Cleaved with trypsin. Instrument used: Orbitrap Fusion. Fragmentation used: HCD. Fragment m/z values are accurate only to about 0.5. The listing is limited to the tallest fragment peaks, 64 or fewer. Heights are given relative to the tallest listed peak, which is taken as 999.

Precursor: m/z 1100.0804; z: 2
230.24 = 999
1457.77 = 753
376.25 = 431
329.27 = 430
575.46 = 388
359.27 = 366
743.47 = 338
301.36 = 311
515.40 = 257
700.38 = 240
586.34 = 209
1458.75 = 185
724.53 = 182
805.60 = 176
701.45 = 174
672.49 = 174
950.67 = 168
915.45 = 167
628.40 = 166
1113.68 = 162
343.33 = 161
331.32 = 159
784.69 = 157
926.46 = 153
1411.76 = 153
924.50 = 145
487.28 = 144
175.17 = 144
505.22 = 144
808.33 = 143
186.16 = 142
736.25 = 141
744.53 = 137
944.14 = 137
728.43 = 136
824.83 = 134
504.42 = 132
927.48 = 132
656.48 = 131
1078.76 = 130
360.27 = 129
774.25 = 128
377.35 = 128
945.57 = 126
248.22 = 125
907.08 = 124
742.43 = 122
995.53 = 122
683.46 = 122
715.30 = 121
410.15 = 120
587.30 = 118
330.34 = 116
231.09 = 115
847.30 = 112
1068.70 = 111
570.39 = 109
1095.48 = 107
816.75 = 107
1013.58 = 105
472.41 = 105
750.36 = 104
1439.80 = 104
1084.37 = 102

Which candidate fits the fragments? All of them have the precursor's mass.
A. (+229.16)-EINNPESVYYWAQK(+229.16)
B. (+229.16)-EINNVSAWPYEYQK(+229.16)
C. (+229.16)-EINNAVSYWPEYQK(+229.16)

A
Matches among the b and y ions: 12 for A, 7 for B and 8 for C.

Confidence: secure, 99%
Fragment annotation: a1 331.32, b1 359.27, b1 iso1 360.27, y1 376.25, y1 iso1 377.35, b2 472.41, y2-NH3 487.28, y2 504.42, y3 575.46, b3 586.34, b4 700.38, y4-H2O 743.47, y4-H2O iso1 744.53, y10++ 750.36, y5 924.50, b6 926.46, b7-H2O 995.53, b7 1013.58, b8-NH3 1095.48